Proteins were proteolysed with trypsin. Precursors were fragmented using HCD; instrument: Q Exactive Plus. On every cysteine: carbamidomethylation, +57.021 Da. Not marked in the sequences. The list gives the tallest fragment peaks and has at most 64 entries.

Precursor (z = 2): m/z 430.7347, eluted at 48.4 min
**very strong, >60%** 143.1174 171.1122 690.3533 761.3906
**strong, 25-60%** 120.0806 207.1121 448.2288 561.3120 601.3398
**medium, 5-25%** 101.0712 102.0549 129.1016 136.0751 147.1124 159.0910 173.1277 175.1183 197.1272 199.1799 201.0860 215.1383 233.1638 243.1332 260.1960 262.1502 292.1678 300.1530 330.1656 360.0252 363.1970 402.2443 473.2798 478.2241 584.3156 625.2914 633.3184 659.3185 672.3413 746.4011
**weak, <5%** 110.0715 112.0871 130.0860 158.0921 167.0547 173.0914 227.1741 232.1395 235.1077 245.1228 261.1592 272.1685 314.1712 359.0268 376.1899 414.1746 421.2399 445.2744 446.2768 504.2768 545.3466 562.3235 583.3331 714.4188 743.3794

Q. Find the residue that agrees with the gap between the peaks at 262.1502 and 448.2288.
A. The residue matching the gap of 186.0786 is tryptophan (W), residue mass 186.0793.

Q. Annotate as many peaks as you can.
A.
102.0549 immonium E
112.0871 immonium R-NH3
143.1174 a2
158.0921 y1-NH3
159.0910 immonium W
171.1122 b2
173.0914 internal AE-CO
175.1183 y1
201.0860 internal AE
215.1383 internal EI-CO
243.1332 internal EI
245.1228 y2-NH3
262.1502 y2
300.1530 b3
314.1712 internal AEI
448.2288 y3
561.3120 y4
672.3413 y5-H2O
690.3533 y5
743.3794 y6-H2O
761.3906 y6

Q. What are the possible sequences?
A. VAEIWSR
Probability correct: 99%
Could also be: none in contention
Likely interfering peptide: FLQAGLGR, 2+, precursor 431.25. Ions: y2 232.1395, b2 261.1592, y4 402.2443, y5 473.2798, y6 601.3398, y7 714.4188